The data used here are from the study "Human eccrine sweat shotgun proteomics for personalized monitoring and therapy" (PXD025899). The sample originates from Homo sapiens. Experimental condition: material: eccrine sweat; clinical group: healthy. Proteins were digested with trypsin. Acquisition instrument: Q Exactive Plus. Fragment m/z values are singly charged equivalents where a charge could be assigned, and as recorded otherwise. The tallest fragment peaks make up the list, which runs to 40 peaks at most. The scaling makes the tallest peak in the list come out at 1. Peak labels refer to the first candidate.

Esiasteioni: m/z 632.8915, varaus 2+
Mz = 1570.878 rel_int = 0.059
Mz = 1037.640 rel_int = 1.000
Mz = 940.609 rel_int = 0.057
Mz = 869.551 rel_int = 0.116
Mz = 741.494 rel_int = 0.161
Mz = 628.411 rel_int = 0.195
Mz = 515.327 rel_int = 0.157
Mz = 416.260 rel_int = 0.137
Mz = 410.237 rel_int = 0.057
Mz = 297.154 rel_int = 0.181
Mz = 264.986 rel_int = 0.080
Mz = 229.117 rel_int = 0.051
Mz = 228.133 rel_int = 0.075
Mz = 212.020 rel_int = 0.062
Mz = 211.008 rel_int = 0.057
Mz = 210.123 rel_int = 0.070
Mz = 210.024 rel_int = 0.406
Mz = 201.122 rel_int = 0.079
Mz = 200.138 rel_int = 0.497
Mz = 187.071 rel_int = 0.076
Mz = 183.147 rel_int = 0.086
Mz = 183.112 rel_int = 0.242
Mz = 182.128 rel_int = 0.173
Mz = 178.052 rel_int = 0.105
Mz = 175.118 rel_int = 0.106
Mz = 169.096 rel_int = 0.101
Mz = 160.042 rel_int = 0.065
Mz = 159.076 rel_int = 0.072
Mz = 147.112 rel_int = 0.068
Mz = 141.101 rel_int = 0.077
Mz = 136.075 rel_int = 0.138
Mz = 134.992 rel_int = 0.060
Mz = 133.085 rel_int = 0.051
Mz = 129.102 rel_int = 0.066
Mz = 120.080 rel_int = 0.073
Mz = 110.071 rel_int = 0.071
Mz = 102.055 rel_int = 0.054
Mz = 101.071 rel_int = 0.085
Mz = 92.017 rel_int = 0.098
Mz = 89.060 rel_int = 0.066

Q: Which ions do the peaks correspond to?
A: y1 = 175.118, y4 = 416.260, y5 = 515.327, y6 = 628.411, y7 = 741.494, y8 = 869.551, y10 = 1037.640, b2 = 228.133, b2-H2O = 210.123, a1 = 101.071, a2 = 200.138, int(PA-CO) = 141.101, int(PA) = 169.096, int(PAQ) = 297.154, int(PAQL) = 410.237

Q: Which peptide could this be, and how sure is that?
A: QVPAQLLVGALR
Conf.: 99%

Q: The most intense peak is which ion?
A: Assignment for m/z 1037.640: y10, i.e. the last 10 residues (PAQLLVGALR), charge 1+.